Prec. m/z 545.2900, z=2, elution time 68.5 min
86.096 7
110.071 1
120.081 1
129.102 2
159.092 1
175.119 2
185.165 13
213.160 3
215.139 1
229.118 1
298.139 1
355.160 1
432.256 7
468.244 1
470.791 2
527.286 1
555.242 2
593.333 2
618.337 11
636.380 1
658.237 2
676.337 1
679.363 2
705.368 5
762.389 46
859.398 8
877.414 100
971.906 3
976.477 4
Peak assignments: imm. L/I at 86.096, imm. W at 159.092, y_1 at 175.119, a_2 at 185.165, b_2 at 213.160, y_4 at 432.256, y_5 at 618.337, y_6 at 705.368, y_7 at 762.389, y_8-H2O at 859.398, y_8 at 877.414, y_9 at 976.477
First choice: LVDGSWSIGR [very high, 99%]
Modifications: none
Chemical formula: C48H76N14O15
Monoisotopic mass: 1088.5615 Da
Matched intensity: 89%
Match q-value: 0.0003
Observed mass: 1088.565 Da
Peptide ends: one end was not made by the enzyme

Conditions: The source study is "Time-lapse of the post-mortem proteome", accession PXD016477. organism=Mus musculus. Sample conditions: strain: CBB6F1; material: mandible (dentary); genotype: wild type; treatment: post-mortem at 21 °C; time: 24 h post-mortem. Digestion was done with trypsin. The experiment used Q Exactive as its mass spectrometer.